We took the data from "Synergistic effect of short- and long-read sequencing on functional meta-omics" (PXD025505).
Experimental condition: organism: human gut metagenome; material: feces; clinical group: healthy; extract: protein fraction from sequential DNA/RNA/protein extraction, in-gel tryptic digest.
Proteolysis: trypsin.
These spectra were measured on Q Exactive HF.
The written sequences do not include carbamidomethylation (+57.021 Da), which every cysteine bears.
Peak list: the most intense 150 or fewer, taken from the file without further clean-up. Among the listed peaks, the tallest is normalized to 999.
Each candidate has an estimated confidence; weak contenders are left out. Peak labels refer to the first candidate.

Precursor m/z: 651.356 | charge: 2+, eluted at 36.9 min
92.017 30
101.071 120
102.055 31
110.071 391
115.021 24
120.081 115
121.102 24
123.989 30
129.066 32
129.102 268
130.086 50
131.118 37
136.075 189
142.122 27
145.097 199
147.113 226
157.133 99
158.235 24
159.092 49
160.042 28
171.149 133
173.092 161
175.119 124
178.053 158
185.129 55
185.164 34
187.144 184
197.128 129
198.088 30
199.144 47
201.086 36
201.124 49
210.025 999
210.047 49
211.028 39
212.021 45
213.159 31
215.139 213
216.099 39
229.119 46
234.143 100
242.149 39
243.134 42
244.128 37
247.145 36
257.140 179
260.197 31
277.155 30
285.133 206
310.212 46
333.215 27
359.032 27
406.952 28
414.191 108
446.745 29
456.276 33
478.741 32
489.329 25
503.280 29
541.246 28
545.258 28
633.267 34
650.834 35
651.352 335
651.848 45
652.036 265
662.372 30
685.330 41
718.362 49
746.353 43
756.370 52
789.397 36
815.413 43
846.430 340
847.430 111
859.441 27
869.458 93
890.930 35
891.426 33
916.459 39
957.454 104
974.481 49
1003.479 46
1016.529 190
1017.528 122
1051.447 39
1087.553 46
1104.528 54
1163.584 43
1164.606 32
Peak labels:
147.113	y1+
260.197	y2+
503.280	y4+
718.362	y6+
789.397	y7+
846.430	y8+
974.481	y9+
1087.553	y10+
215.139	b2+
456.276	b4+
129.102	y1-H2O+
130.086	y1-NH3+
957.454	y9-NH3+
478.741	y9-H2O++
197.128	b2-H2O+
310.212	b3-H2O+
187.144	a2+
651.352	p++
101.071	imm. Q
651.848	p++ isotope
847.430	y8+ isotope
Sequence: ITLQGASQQDIK (prob. 0.99)
Monoisotopic mass: 1300.6987 Da
Explained intensity: 30%
Cleavages seen: 8 of 11
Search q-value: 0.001
Precursor neutral mass: 1300.697 Da